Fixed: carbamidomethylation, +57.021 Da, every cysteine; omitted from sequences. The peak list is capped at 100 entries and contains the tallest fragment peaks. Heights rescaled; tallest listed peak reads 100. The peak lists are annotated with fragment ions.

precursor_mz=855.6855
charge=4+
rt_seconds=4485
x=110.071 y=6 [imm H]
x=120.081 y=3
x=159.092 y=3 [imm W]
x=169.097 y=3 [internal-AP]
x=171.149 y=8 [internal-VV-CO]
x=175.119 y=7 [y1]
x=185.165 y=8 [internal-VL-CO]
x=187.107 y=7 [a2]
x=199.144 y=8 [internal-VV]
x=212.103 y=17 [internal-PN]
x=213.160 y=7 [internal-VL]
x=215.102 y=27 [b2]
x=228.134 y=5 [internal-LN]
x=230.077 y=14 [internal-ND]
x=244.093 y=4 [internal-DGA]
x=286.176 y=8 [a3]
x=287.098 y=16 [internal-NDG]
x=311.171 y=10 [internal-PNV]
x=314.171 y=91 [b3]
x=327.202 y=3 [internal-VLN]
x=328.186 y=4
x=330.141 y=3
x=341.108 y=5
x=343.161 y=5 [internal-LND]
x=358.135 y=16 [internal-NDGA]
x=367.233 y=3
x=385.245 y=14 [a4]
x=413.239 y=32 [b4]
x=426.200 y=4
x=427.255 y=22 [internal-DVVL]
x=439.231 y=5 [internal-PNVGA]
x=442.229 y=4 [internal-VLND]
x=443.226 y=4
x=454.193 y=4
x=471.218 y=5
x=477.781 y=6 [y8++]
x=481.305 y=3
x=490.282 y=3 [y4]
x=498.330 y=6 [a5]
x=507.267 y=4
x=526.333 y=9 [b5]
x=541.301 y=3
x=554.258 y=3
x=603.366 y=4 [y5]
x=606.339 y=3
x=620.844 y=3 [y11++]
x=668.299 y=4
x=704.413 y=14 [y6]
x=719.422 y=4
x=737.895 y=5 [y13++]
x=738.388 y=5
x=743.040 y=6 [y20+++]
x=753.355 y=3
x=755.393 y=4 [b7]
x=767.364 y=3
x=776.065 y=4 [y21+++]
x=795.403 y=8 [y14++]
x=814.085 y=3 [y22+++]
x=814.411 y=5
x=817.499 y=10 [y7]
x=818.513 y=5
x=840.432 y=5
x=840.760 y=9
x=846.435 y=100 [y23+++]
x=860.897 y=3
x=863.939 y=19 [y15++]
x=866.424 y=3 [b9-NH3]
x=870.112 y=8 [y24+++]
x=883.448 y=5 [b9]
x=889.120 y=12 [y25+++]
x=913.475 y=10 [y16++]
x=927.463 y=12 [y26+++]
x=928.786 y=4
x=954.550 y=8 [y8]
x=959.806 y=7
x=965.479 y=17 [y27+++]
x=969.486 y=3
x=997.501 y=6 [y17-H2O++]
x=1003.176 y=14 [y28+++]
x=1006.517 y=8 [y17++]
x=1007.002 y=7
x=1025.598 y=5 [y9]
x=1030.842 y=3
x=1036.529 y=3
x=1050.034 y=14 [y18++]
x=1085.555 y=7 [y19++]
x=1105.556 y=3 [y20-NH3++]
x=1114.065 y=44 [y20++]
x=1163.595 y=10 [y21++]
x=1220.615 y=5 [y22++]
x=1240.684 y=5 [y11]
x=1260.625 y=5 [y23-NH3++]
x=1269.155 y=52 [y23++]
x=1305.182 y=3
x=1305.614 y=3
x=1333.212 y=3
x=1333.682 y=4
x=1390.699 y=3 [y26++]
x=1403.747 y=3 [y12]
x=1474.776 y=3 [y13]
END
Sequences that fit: {"VDVVLNDGAPNVGASWVHDAYSQAHLTLMALR": 0.99}
Modified residues: none | Matched intensity: 86% | Neutral mass: 3418.713 Da | Order taken from the database: V1-D2, S22-Q23, M29-L31

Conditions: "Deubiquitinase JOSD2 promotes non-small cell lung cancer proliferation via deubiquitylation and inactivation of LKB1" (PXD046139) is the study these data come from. The sample material stems from Homo sapiens. Experimental condition: material: cell lysate affinity pull-down. The protease here was trypsin. Acquisition details: instrument Q Exactive Plus, fragmentation HCD.